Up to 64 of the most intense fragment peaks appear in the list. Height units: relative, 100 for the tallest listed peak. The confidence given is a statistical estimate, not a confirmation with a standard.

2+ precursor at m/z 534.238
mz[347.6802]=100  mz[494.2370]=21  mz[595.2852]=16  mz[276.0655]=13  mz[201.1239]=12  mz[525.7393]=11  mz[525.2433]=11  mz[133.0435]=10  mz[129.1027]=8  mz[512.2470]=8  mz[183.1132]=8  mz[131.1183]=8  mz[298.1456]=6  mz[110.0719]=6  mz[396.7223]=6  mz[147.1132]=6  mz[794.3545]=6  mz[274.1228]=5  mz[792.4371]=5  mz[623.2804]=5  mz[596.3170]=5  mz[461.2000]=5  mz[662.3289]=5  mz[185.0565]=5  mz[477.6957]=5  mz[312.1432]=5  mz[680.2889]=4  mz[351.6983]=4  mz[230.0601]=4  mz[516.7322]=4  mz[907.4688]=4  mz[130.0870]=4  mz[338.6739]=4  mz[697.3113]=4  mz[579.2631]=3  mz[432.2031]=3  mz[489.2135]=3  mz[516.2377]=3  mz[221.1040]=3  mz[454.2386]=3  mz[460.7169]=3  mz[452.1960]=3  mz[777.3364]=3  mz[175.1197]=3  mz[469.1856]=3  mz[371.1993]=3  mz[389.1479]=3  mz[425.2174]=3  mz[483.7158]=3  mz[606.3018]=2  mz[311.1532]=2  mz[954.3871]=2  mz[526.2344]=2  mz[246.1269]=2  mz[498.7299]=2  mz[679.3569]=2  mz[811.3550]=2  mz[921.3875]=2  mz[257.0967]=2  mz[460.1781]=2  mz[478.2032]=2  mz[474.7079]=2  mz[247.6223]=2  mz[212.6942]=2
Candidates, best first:
1) LC[Carbamidomethyl]NTHANHT (0.85)
Modifications: carbamidomethylation on C2; Calculated monoisotopic mass: 1066.4614 Da; Share of listed intensity explained: 15%; Cleavages seen: 6 of 8; From protein: Myosin-11a isoform X1 (myh11a, A0A8M9QFE6); Observed mass: 1066.461 Da; Order not fixed by the main ion series: N3-T4, H5-A6
Ions assigned: 110.07 is immonium H; 133.04 is immonium C(cam); 246.13 is a2; 274.12 is b2; 469.19 is y8-NH3^2; 474.71 is b8^2; 477.70 is y8^2; 489.21 is b4; 579.26 is y5; 680.29 is b6-NH3; 697.31 is b6; 777.34 is y7-NH3; 794.35 is y7; 811.36 is b7; 954.39 is y8

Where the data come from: Organism: Danio rerio. Recorded for this sample: material: gastrointestinal tract. The enzyme used for digestion was trypsin. Fragmentation: HCD; instrument: Q Exactive HF.